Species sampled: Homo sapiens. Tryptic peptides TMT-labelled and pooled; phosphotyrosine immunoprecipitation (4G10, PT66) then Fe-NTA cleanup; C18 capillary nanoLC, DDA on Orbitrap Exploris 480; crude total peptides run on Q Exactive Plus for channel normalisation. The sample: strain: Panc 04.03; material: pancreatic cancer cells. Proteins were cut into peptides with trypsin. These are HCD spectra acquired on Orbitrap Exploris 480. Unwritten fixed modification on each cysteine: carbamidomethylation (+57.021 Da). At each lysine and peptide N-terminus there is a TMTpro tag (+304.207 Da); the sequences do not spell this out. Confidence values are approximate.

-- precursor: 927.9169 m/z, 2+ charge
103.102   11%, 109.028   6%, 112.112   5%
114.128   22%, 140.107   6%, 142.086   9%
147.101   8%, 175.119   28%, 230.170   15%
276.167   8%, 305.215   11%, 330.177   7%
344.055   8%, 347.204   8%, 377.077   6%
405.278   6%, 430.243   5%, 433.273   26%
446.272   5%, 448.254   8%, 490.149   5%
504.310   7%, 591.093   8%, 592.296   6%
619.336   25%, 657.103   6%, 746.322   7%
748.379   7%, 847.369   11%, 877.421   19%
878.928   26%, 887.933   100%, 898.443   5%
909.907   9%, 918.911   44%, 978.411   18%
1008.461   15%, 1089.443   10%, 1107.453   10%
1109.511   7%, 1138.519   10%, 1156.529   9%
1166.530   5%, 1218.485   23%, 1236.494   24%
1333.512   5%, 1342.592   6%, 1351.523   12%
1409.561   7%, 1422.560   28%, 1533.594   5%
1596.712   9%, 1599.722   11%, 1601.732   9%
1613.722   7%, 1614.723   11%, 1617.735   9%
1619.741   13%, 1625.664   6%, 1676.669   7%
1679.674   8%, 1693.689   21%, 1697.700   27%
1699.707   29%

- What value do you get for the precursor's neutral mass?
  Mass (neutral) 1853.819 Da, computed as (m/z − 1.00728) × 2.

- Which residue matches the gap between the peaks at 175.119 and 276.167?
  The peaks are 101.048 apart, matching threonine (T) with residue mass 101.048.

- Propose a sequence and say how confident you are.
  QADEEMTGY(ph)VATR
Posterior probability: 99%

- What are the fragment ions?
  [(175.119, "y1"), (276.167, "y2"), (347.204, "y3"), (446.272, "y4"), (746.322, "y6"), (847.369, "y7"), (978.411, "y8"), (1107.453, "y9"), (1236.494, "y10"), (1351.523, "y11"), (1422.560, "y12"), (433.273, "b1"), (504.310, "b2"), (619.336, "b3"), (748.379, "b4"), (877.421, "b5"), (1008.461, "b6"), (1109.511, "b7"), (1166.530, "b8"), (1409.561, "b9"), (330.177, "y3-NH3"), (1089.443, "y9-H2O"), (1218.485, "y10-H2O"), (1333.512, "y11-H2O"), (405.278, "a1"), (878.928, "p-H3PO4 2+"), (918.911, "p-H2O 2+"), (305.215, "cleaved tag")]

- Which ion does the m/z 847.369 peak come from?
  m/z 847.369: y7, the last 7 residues (TGYVATR), charge 1+.

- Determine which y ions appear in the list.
  y1, y2, y3, y4, y6, y7, y8, y9, y10, y11 and y12.

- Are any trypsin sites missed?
  It has none.